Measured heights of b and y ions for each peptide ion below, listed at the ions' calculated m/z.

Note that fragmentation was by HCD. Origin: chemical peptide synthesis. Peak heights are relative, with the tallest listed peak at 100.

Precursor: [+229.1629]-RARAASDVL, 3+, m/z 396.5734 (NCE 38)
132.102 19 y1
307.208 2 b3++
342.727 1 b4++
378.246 2 b5++
386.271 1 b1
421.762 11 b6++
479.275 100 b7++

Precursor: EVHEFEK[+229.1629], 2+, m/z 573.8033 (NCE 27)
366.177 23 b3
376.276 32 y1
459.748 100 y5++
495.220 15 b4
505.318 21 y2
509.282 13 y6++
642.288 7 b5
652.387 38 y3
781.429 29 y4

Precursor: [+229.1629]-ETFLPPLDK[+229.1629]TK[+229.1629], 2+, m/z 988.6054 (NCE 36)
359.213 18 b1
376.276 10 y1
460.260 22 b2
477.323 5 y2
580.376 4 y6++
607.329 65 b3
628.903 30 y7++
685.445 2 y8++
720.413 64 b4
800.971 2 b10++
809.503 2 y10++
817.466 3 b5
834.581 33 y3
949.608 6 y4
1062.692 3 y5
1142.630 5 b8
1159.745 18 y6
1256.798 100 y7
1369.882 9 y8
1516.950 3 y9
1617.998 4 y10

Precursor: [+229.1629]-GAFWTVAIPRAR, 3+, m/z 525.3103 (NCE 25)
120.081 6 F immonium
175.119 39 y1
246.156 9 y2
250.159 37 y4++
287.192 4 b1
306.701 14 y5++
342.219 22 y6++
358.229 12 b2
391.753 23 y7++
402.257 2 y3
442.277 18 y8++
499.310 100 y4
505.297 58 b3
535.317 9 y9++

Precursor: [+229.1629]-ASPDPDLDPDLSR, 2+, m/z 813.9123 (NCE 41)
175.119 25 y1
262.151 6 y2
301.207 27 b1
375.235 54 y3
388.239 23 b2
485.292 1 b3
490.262 2 y4
587.315 100 y5
600.319 38 b4
812.399 11 b6
815.426 5 y7
925.483 2 b7
1027.505 16 y9
1040.510 7 b8
1239.585 1 y11

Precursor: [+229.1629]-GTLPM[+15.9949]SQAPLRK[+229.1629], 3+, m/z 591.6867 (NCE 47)
266.692 1 y2++
287.192 18 b1
371.760 10 y4++
376.276 39 y1
388.239 68 b2
407.279 6 y5++
471.308 26 y6++
501.323 100 b3
514.824 10 y7++
532.377 2 y2
598.376 3 b4
742.514 7 y4
813.551 4 y5
941.609 1 y6
1028.641 4 y7

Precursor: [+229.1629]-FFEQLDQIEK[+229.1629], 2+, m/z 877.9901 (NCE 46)
376.276 40 y1
377.239 100 b1
505.318 26 y2
524.307 50 b2
618.402 9 y3
653.350 63 b3
746.461 9 y4
781.408 37 b4
861.488 4 y5
894.492 6 b5
974.572 2 y6
1009.519 29 b6
1137.578 4 b7

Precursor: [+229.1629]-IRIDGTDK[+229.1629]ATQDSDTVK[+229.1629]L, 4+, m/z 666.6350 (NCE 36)
132.102 5 y1
245.184 1 y2++
250.181 8 b2++
343.254 4 b1
364.237 100 b4++
392.748 2 b5++
443.271 2 b6++
453.278 5 b8+++
476.957 5 b9+++
489.360 89 y2
499.355 2 b2
500.785 37 b7++
510.640 5 b10+++
553.326 14 b11+++
588.428 32 y3
591.668 90 b12+++
620.679 11 b13+++
659.021 72 b14+++
679.414 4 b8++
689.476 34 y4
692.704 15 b15+++
714.932 3 b9++
725.727 7 b16+++
727.466 10 b4
765.456 5 b10++
774.429 3 y17+++
804.503 13 y5
829.486 5 b11++
832.485 9 y11++
886.999 10 b12++
891.535 23 y6
969.033 12 y14++
988.028 14 b14++
1000.562 8 b7
1006.562 10 y7
1038.552 3 b15++

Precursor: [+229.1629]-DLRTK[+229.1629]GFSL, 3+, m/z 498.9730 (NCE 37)
132.102 8 y1
219.134 14 y2
307.695 5 b3++
345.197 79 b1
458.281 7 b2
519.319 41 y7++
575.861 100 y8++
715.430 1 b4
780.482 2 y5
881.529 4 y6